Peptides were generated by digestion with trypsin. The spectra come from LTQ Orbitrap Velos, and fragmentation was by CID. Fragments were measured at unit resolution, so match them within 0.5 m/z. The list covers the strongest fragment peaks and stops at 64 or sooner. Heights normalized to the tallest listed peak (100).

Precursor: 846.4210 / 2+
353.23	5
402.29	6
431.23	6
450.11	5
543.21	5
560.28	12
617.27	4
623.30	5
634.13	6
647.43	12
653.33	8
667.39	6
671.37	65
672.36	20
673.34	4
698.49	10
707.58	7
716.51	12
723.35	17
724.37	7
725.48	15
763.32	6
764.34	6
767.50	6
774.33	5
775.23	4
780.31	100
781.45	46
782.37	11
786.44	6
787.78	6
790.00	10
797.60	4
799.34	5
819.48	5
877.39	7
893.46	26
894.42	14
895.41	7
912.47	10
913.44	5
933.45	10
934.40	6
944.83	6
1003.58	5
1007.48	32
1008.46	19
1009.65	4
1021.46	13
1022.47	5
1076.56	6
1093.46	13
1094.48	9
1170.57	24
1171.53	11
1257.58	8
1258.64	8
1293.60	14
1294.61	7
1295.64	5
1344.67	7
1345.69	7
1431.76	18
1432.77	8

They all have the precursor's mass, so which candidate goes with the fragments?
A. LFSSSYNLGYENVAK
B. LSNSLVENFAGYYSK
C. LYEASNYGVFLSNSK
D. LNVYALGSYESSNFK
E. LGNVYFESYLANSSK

A; LFSSSYNLGYENVAK. b and y ions matched to peaks: 15 for A, 5 for B, 3 for C, 1 for D and 3 for E.

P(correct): 0.99
Peak annotations:
431.23 → y4
543.21 → y5-NH3
560.28 → y5
667.39 → b6-H2O
716.51 → y13++
723.35 → y6
724.37 → y6 isotope
763.32 → y7-NH3
780.31 → y7
781.45 → y7 isotope
790.00 → y14++
799.34 → b7
893.46 → y8
912.47 → b8
913.44 → b8 isotope
1007.48 → y9
1008.46 → y9 isotope
1170.57 → y10
1171.53 → y10 isotope
1257.58 → y11
1258.64 → y11 isotope
1344.67 → y12
1345.69 → y12 isotope
1431.76 → y13
1432.77 → y13 isotope